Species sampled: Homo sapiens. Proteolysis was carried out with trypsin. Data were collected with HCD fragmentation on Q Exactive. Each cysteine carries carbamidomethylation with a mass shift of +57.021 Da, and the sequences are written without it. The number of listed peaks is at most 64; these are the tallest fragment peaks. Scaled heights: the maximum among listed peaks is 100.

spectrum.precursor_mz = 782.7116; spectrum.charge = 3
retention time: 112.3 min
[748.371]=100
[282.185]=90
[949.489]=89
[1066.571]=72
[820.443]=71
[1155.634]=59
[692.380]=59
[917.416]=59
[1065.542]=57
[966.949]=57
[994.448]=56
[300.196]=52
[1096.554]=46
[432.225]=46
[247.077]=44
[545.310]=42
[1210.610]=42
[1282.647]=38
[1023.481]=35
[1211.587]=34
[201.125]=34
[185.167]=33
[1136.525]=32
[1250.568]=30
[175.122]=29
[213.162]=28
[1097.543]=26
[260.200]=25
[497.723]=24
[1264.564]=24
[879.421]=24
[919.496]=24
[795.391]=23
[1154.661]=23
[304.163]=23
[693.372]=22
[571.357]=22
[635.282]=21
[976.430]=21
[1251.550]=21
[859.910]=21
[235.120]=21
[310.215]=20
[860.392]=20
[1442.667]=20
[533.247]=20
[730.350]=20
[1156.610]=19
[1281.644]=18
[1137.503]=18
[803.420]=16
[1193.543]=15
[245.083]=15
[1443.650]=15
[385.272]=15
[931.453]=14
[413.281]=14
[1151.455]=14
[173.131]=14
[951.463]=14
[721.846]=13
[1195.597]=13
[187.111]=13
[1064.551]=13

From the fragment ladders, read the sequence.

The 3+ precursor at m/z 782.7116 corresponds to a neutral mass of 2345.113 Da.

y fragments, read from the C-terminus, starting with one water and one proton (19.018):
y1 175.122: +156.104 = R
y2 304.163: +129.041 = E
y3 432.225: +128.062 = Q
y4 545.310: +113.085 = L/I
y5 692.380: +147.070 = F
y6 820.443: +128.063 = Q
y7 949.489: +129.046 = E
y8 1096.554: +147.065 = F
y9 1210.610: +114.056 = N
y10 1281.644: +71.034 = A
Subtracting the last y ion from MH+: 1064.48 = residues not identified by this step

Reading from the N-terminal end, the b series starts at a proton (1.007):
b2 235.120: +234.113 = a gap that may be A + Y, or F + S, or H + P (this step gives no order)
b ion 635.282: +400.162 = residues not identified by this step
b ion 748.371: +113.089 = L/I
b ion 879.421: +131.050 = M
b ion 994.448: +115.027 = D
b ion 1136.525: +142.077 = a gap consistent with A + A
b ion 1250.568: +114.043 = N

Joining the ladders at b 994.448 and y 1281.644: 71.04 = A

Reading, N- to C-terminus: [234.113 Da][400.162 Da]LMDAANFEQFLQER (unresolved stretches are given as masses). Leu and Ile weigh the same, so both are written L.

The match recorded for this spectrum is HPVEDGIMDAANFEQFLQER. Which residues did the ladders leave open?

HP accounts for the 234.113 gap (calc. 234.112).
VEDG accounts for the 400.162 gap (calc. 400.159).
Whole peptide: calculated 2345.075 Da, measured 2345.113.

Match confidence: firm
Matched peaks:
175.122	y1
304.163	y2
432.225	y3
545.310	y4
692.380	y5
820.443	y6
949.489	y7
1096.554	y8
1210.610	y9
1281.644	y10
235.120	b2
635.282	b6
748.371	b7
879.421	b8
994.448	b9
497.723	b9++
533.247	b10++
1136.525	b11
1250.568	b12
803.420	y6-NH3
730.350	b7-H2O
976.430	b9-H2O